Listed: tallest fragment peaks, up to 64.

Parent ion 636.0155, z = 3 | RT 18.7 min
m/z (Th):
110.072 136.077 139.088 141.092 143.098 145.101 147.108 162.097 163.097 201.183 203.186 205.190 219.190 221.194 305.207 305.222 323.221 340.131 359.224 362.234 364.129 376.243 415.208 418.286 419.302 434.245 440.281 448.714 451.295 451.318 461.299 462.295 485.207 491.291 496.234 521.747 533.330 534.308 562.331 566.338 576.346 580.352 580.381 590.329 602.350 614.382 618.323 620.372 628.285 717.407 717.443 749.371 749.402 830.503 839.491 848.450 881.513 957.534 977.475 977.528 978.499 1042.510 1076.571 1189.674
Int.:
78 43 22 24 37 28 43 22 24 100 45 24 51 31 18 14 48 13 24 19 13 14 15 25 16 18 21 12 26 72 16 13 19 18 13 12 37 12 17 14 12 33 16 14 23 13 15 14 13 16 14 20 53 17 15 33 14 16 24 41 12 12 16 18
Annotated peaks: 110.07 is immonium H, 451.32 is y1, 749.40 is b4, 977.53 is b6, 533.33 is b2, 848.45 is b5, 580.35 is y2, 602.35 is b3-H2O, 1189.67 is b8, 830.50 is y4, 1076.57 is b7, 717.41 is y3
Match: [iTRAQ8plex]-IDSEVEVLHEK[iTRAQ8plex] (0.99)
PTMs: an iTRAQ 8-plex tag on the N-terminus and an iTRAQ 8-plex tag on K11
Molecular formula: C70[13C]14H140N20[15N]2O27
Theoretical neutral mass: 1905.0669 Da
Precursor error: -22.1 ppm
Matched intensity: 28%
Backbone bonds with an ion: 8 of 10
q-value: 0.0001
Protein's organism: Arachis hypogaea
Measured neutral mass: 1905.025 Da
Residues whose order the peaks leave open: I1-D2, S3-E4

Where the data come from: This one is from Arachis hypogaea. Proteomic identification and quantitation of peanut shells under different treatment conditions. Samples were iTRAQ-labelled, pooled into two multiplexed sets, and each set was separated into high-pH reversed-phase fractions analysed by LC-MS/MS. The sample: run type: fraction series; material: shell; extract: high-pH reversed-phase peptide fraction; itraq channels: mixed treatment conditions. Protease used: trypsin. The instrument used was TripleTOF 5600.